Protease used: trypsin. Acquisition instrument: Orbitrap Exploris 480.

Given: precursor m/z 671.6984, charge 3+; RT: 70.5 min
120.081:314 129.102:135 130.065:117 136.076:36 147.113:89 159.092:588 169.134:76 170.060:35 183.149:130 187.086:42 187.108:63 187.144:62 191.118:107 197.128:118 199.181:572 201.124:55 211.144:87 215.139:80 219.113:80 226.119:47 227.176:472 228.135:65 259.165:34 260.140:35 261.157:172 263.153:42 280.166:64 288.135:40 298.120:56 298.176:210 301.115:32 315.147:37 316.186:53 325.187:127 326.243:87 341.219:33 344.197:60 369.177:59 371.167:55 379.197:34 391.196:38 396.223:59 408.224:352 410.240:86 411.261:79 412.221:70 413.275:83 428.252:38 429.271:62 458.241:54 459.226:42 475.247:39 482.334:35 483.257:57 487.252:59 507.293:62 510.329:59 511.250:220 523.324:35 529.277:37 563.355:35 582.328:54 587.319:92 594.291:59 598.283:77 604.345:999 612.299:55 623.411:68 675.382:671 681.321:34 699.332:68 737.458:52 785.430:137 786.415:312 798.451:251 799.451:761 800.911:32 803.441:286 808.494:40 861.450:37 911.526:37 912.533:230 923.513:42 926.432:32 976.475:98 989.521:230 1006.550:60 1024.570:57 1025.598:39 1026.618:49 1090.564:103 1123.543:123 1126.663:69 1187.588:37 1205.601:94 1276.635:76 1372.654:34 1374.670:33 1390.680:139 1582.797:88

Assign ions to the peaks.
120.08 [F immonium], 129.10 [y1-H2O], 147.11 [y1], 159.09 [W immonium], 169.13 [int(PV-CO)], 183.15 [int(PI-CO)], 187.11 [int(VS)], 197.13 [int(PV)], 199.18 [a2], 211.14 [int(PI)], 227.18 [b2], 228.14 [int(IN)], 260.14 [int(TW-CO)], 261.16 [y2], 280.17 [int(SPI-H2O)], 288.14 [int(TW)], 298.18 [int(SPI)], 301.12 [int(NAD)], 315.15 [int(WQ)], 325.19 [int(PIN)], 326.24 [b3], 344.20 [int(PVF)], 391.20 [y3-NH3], 396.22 [int(PINA)], 408.22 [y3], 412.22 [int(SPIN)], 413.28 [b4], 458.24 [int(PVFN)], 482.33 [a5], 507.29 [y4], 510.33 [b5], 511.25 [int(PINAD)], 587.32 [y5-NH3], 594.29 [y10-H2O^2], 604.35 [y5], 612.30 [int(PINADT)], 623.41 [b6], 675.38 [y6], 737.46 [b7], 786.42 [y7-NH3], 800.91 [y14^2], 803.44 [y7], 808.49 [b8], 923.51 [b9], 989.52 [y8], 1006.55 [b10-H2O], 1024.57 [b10], 1090.56 [y9], 1187.59 [y10-H2O], 1205.60 [y10], 1276.64 [y11], 1372.65 [y12-H2O], 1390.68 [y12], 1582.80 [y14-H2O]

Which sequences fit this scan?
  IIVSPINADTWQAPVFNK, probability 99%
Likely also present: ITTILPILGGGER (2+, m/z 670.40): 215.14 [b2], 316.19 [b3], 429.27 [b4], 798.45 [y8], 911.53 [y9]